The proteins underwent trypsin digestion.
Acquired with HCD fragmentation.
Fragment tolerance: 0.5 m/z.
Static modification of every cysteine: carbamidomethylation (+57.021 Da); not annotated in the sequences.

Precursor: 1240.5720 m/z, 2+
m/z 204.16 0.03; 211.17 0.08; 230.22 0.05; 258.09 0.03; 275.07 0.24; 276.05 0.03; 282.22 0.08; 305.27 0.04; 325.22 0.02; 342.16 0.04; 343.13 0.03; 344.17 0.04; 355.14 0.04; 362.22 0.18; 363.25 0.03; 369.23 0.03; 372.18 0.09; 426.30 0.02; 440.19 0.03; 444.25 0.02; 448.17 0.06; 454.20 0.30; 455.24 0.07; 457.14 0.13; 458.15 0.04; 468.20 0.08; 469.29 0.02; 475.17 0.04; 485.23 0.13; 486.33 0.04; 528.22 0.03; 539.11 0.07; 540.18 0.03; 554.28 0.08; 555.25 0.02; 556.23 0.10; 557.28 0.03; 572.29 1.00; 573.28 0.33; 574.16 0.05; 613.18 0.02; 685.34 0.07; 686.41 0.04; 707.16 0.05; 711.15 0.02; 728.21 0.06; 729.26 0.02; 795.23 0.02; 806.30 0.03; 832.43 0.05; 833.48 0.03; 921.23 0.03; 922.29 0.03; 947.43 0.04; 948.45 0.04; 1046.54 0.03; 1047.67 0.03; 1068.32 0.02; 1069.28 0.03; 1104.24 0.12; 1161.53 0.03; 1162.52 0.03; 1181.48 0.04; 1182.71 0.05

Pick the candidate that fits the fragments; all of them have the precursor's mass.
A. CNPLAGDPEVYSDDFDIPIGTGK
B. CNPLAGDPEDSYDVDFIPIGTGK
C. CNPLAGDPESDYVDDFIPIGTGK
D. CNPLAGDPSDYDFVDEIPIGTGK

B.

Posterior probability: 99%
Annotation: 204.16 y2, 305.27 y3, 362.22 y4, 475.17 y5, 572.29 y6, 685.34 y7, 832.43 y8, 947.43 y9, 1046.54 y10, 1161.53 y11, 275.07 b2, 372.18 b3, 485.23 b4, 556.23 b5, 613.18 b6, 728.21 b7, 554.28 y6-18, 258.09 b2-17, 355.14 b3-17, 468.20 b4-17, 539.11 b5-17, 457.14 a4, 528.22 a5, 363.25 y4 13C, 469.29 b4-17 13C, 486.33 b4 13C, 540.18 b5-17 13C, 557.28 b5 13C, 573.28 y6 13C, 686.41 y7 13C, 729.26 b7 13C, 833.48 y8 13C, 1162.52 y11 13C